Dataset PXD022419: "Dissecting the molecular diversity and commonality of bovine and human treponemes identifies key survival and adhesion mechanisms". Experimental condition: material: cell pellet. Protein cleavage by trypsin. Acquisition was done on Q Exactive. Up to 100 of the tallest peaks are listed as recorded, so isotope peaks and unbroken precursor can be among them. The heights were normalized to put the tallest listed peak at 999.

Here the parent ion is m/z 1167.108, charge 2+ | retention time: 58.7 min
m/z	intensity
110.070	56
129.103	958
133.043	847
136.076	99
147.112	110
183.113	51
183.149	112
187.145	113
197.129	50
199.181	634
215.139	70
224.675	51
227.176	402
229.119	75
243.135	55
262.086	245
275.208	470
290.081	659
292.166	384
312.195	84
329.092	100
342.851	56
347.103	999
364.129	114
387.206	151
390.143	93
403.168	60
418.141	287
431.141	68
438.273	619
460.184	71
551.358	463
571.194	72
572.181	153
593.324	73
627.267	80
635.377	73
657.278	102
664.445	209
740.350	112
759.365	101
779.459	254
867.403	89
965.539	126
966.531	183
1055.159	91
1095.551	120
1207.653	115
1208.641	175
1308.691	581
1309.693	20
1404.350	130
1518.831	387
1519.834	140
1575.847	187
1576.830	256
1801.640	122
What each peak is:
147.112 y1 +K
275.208 y2 +K
438.273 y3 +Y
551.358 y4 +L
664.445 y5 +I
779.459 y6 +D
965.539 y8 +AD
1207.653 y10 +LE
1308.691 y11 +T
1518.831 y13 +PI
1575.847 y14 +G
227.176 b2 +LI
387.206 b3 +C(cam)
129.103 y1-18
740.350 b7-18
199.181 a2
329.092 internal C(cam)EG-18
347.103 internal C(cam)EG
403.168 internal IC(cam)E
418.141 internal C(cam)EGA
431.141 internal EADD
460.184 internal IC(cam)EG
133.043 imm. C(cam)
136.076 imm. Y
1309.693 y11 iso1
1519.834 y13 iso1
Proposed sequence: LIC(cam)EGANGPITLEADDILYKK
Posterior probability: 99%
Molecular formula: C103H169N25O34S | Share of listed intensity explained: 67% | Cleavages seen: 13 of 20 | Source protein: Glutamate dehydrogenase (gluD, A0A0B7GUB4) | Residues whose order the peaks leave open: E4-N7, P9-I10, L12-E13, A14-D15